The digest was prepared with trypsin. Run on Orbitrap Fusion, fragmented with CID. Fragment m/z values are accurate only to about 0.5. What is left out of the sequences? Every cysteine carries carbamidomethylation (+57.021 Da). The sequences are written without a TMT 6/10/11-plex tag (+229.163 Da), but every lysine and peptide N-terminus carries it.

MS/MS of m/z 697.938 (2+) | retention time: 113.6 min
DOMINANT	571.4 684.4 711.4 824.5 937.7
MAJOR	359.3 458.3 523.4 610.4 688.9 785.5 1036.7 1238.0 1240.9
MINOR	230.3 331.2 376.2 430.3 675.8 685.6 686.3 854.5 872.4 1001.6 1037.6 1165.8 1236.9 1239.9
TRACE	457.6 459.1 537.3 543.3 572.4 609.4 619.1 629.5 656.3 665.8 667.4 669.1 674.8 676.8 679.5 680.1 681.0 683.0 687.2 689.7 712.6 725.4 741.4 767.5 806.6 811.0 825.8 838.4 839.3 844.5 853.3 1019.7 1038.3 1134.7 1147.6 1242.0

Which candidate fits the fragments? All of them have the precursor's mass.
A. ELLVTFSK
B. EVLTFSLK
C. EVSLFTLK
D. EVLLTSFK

Option D. b and y ions that find a matching peak: 9 for A, 8 for B, 6 for C and 14 for D.

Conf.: very strong
Annotated peaks: 376.2 y1 | 523.4 y2 | 610.4 y3 | 711.4 y4 | 824.5 y5 | 937.7 y6 | 1036.7 y7 | 359.3 b1 | 458.3 b2 | 571.4 b3 | 684.4 b4 | 785.5 b5 | 872.4 b6 | 806.6 y5-H2O | 667.4 b4-NH3 | 767.5 b5-H2O | 854.5 b6-H2O | 1001.6 b7-H2O | 331.2 a1 | 430.3 a2 | 844.5 a6 | 688.9 prec-H2O(2+) | 459.1 b2 M+1 | 572.4 b3 M+1 | 685.6 b4 M+1 | 712.6 y4 M+1 | 1037.6 y7 M+1